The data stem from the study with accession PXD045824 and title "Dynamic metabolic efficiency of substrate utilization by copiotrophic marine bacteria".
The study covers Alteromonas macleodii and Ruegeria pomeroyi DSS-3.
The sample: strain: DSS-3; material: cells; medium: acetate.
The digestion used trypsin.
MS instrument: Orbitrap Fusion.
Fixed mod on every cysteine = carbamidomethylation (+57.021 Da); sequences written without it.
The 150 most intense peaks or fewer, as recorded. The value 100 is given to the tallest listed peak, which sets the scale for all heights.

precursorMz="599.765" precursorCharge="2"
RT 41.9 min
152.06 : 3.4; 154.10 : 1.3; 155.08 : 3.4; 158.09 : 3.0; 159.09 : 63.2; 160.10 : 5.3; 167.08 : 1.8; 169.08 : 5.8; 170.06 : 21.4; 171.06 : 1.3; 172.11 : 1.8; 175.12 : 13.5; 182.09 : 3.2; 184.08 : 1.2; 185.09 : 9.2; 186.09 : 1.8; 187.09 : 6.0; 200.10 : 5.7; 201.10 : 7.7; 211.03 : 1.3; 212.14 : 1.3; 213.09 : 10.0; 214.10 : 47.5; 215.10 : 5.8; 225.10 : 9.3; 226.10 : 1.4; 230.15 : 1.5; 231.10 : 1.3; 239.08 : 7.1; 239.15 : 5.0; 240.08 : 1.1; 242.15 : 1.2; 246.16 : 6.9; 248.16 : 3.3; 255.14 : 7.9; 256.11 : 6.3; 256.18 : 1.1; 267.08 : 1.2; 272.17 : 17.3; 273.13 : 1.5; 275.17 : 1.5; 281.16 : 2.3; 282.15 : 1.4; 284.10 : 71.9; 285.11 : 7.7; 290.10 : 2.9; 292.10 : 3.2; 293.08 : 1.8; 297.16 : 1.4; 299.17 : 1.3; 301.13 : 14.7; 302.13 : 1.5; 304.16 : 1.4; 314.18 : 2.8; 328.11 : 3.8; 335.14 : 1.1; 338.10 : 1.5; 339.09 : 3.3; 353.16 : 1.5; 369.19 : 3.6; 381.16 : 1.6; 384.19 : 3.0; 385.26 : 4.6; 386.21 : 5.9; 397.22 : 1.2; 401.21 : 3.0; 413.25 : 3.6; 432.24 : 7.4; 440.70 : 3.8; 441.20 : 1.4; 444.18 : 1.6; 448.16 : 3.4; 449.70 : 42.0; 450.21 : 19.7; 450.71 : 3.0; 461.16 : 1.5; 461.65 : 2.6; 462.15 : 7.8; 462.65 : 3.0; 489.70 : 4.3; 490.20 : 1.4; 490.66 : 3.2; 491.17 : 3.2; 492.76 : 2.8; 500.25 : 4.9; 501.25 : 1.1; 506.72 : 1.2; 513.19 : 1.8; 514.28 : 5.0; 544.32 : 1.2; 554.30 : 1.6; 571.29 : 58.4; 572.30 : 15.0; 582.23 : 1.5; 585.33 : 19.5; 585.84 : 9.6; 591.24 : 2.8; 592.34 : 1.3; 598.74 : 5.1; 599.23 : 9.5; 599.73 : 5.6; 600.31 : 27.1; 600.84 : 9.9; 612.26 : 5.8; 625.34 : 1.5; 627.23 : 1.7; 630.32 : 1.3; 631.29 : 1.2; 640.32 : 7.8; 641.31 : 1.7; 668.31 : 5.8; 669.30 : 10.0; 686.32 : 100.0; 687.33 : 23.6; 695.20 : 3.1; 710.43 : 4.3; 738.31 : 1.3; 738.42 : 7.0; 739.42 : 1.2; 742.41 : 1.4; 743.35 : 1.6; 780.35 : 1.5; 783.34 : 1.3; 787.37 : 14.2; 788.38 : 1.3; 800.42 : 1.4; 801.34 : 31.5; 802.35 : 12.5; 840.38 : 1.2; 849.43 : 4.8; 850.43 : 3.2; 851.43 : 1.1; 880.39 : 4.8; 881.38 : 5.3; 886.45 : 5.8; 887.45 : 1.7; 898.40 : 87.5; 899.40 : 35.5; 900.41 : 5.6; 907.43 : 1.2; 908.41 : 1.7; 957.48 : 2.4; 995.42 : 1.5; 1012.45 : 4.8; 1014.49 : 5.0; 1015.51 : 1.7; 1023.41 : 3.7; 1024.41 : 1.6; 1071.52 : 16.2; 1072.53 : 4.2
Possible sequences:
- WNPDDGQNPR: 0.99
Modifications: none; Explained intensity: 60%; Bond coverage: 8 of 9; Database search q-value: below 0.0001; Order taken from the database: G6-Q7
Labelled peaks:
- 158.09: y1-NH3
- 159.09: immonium W
- 160.10: immonium W M+1
- 175.12: y1
- 185.09: PD-CO internal
- 186.09: GQ internal
- 213.09: PD internal
- 255.14: y2-NH3
- 272.17: y2
- 273.13: a2
- 284.10: b2-NH3
- 285.11: b2-NH3 M+1
- 301.13: b2
- 302.13: b2 M+1
- 328.11: PDD internal
- 369.19: y3-NH3
- 381.16: b3-NH3
- 386.21: y3
- 440.70: y8-H2O²⁺
- 441.20: y8-H2O²⁺ M+1
- 449.70: y8²⁺
- 450.21: y8²⁺ M+1
- 450.71: y8²⁺ M+2
- 506.72: y9²⁺
- 513.19: PDDGQ internal
- 571.29: y5
- 572.30: y5 M+1
- 627.23: PDDGQN internal
- 668.31: y6-H2O
- 669.30: y6-NH3
- 686.32: y6
- 687.33: y6 M+1
- 783.34: y7-H2O
- 801.34: y7
- 802.35: y7 M+1
- 880.39: y8-H2O
- 881.38: y8-NH3
- 898.40: y8
- 899.40: y8 M+1
- 900.41: y8 M+2
- 995.42: y9-NH3
- 1012.45: y9